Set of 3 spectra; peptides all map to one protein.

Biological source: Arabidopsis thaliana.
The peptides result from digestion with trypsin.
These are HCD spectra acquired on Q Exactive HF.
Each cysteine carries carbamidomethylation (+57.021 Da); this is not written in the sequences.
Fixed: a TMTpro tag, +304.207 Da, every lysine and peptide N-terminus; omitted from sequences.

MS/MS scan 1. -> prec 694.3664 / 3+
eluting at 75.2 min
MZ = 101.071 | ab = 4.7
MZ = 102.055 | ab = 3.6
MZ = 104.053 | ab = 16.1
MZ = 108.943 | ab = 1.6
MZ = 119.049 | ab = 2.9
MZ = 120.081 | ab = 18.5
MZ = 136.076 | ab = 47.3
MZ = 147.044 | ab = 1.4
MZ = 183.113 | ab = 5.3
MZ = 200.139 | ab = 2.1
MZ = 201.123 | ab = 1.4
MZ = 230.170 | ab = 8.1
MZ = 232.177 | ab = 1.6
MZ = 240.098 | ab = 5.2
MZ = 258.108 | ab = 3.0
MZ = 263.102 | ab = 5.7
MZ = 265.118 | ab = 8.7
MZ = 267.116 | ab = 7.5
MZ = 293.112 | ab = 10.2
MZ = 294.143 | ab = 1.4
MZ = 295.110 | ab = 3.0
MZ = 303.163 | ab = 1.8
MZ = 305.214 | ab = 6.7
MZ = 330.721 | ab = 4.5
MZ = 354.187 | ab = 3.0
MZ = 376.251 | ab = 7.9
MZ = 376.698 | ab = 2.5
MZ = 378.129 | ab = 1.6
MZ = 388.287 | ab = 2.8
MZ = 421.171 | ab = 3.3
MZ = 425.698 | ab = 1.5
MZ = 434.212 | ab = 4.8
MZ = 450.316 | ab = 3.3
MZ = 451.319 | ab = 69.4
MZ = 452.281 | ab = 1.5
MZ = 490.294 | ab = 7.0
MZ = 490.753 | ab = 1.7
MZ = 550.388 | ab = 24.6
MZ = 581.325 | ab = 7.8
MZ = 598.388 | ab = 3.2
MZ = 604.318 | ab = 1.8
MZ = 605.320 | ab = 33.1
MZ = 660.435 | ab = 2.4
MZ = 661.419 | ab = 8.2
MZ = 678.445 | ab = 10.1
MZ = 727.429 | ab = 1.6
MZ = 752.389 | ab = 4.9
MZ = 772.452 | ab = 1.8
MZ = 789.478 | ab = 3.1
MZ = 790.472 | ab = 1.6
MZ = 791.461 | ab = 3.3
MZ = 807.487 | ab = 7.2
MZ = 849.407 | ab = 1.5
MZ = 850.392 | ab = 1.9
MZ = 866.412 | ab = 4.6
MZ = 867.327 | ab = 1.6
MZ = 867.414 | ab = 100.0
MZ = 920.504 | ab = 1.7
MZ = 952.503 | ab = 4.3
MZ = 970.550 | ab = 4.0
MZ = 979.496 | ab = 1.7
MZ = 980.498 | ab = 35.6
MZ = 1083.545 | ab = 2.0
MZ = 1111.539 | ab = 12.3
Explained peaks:
101.071	imm. Q
102.055	imm. E
104.053	imm. M
120.081	imm. F
136.076	imm. Y
240.098	int EQ-H2O
258.108	int EQ
263.102	int DF
265.118	int YE-CO
267.116	int MY-CO
293.112	int YE
295.110	int MY
305.214	whole tag
376.251	b1
378.129	int DFD
421.171	int YEQ
451.319	y1
490.294	b2
550.388	y2
605.320	b3
660.435	y3-H2O
661.419	y3-NH3
678.445	y3
752.389	b4
789.478	y4-H2O
807.487	y4
849.407	b5-H2O
850.392	b5-NH3
867.414	b5
952.503	a6
970.550	y5
980.498	b6
1083.545	a7
1111.539	b7
Potential peptides:
* ANDFDLMYEQVK: confident

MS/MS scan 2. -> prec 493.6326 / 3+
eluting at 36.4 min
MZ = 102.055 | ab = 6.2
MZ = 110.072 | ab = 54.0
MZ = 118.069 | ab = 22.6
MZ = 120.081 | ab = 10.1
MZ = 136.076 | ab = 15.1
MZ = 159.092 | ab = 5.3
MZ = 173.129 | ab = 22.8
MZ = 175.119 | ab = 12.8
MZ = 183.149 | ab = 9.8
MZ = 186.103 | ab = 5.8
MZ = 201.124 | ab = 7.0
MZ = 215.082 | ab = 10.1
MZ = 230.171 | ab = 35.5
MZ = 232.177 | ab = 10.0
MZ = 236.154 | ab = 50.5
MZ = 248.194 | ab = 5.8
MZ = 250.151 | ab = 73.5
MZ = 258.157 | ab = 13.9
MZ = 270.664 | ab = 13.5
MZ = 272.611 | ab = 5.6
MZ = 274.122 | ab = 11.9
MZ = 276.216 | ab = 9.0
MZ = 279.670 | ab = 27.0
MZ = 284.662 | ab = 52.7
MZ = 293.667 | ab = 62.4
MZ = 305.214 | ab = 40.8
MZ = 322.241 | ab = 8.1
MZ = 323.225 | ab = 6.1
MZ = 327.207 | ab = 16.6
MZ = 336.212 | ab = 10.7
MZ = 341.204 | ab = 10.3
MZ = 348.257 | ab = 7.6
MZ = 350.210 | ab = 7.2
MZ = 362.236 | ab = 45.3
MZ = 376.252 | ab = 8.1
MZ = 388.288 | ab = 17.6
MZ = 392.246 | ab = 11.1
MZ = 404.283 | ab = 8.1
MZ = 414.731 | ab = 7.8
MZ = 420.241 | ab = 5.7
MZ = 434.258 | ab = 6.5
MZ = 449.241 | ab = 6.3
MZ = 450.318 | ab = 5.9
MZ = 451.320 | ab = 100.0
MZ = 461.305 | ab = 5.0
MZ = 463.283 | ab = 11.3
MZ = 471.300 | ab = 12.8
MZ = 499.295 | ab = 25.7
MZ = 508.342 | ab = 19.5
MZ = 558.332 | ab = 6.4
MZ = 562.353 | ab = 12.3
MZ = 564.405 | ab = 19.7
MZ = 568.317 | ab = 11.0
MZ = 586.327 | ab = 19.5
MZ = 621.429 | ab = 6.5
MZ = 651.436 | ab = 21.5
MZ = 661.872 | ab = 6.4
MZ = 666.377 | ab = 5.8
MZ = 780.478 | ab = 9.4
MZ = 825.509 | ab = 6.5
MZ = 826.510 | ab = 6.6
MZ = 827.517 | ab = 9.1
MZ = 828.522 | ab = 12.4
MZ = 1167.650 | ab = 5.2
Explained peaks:
102.055	imm. E
110.072	imm. H
173.129	int SL-CO
201.124	int SL
250.151	b2^2
284.662	b3-H2O^2
293.667	b3^2
305.214	whole tag
341.204	b4-H2O^2
350.210	b4^2
362.236	b1
414.731	b5^2
449.241	b6-H2O^2
451.320	y1
471.300	a2
499.295	b2
558.332	a3
564.405	y2
568.317	b3-H2O
586.327	b3
651.436	y3
780.478	y4
Potential peptides:
* GHSLESIK: confident

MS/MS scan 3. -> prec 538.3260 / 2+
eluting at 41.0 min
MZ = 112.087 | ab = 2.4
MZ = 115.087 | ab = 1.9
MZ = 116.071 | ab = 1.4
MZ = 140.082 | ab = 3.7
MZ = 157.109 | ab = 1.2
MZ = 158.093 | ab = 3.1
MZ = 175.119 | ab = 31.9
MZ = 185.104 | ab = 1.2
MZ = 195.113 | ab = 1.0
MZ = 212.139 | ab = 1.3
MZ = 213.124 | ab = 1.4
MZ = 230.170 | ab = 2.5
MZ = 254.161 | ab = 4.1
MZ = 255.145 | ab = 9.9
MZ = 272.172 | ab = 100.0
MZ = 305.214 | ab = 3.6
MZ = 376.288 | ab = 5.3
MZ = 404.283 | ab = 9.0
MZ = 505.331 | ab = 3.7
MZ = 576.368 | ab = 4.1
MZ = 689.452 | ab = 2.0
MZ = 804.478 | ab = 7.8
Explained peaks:
112.087	imm. R-NH3
157.109	y1-H2O
158.093	y1-NH3
175.119	y1
254.161	y2-H2O
255.145	y2-NH3
272.172	y2
305.214	whole tag
376.288	a1
404.283	b1
505.331	b2
576.368	b3
689.452	b4
804.478	b5
Potential peptides:
* VTALDPR: confident

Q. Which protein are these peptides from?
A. Phosphoribulokinase, chloroplastic (At1g32060, P25697).

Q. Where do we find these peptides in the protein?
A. VTALDPR (117-123), ANDFDLMYEQVK (124-135), GHSLESIK (210-217).

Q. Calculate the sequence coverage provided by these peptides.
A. They cover 7% of the protein, 27 of its 395 residues.